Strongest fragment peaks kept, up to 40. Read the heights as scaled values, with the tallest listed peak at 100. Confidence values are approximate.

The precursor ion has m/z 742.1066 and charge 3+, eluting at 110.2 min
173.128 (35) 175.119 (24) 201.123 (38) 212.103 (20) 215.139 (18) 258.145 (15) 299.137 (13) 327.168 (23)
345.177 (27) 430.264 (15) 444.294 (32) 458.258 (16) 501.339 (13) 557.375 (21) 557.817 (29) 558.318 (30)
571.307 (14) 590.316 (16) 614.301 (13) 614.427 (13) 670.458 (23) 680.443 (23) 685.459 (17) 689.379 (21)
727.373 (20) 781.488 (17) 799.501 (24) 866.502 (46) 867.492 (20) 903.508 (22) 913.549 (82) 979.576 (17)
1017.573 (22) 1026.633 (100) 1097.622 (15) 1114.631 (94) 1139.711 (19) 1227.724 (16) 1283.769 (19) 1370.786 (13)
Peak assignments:
* 173.13 = a2
* 201.12 = b2
* 258.15 = y2-17
* 299.14 = internal PNS
* 501.34 = y4
* 557.82 = y10(2+)
* 558.32 = y10(2+) M+1
* 571.31 = b5
* 614.30 = internal PNSMAL
* 614.43 = y5
* 685.46 = y6
* 866.50 = b8-18
* 979.58 = b9-18
* 1017.57 = y9
* 1114.63 = y10
* 1227.72 = y11
Call: VTLQEVLTLLPNSMALLLQK (good)
PTMs: none
Molecular formula: C101H178N24O29S
Monoisotopic mass: 2223.2912 Da
Mass error: +3.0 ppm
Share of listed intensity explained: 40%
Bonds covered: 8 of 19
From protein: Focadhesin (FOCAD, Q5VW36)
Taxon: Homo sapiens
Neutral mass: 2223.298 Da

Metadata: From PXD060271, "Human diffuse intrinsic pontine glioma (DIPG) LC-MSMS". Biological source: Homo sapiens. The digest was prepared with trypsin. Instrument: Q Exactive HF (fragmentation by HCD).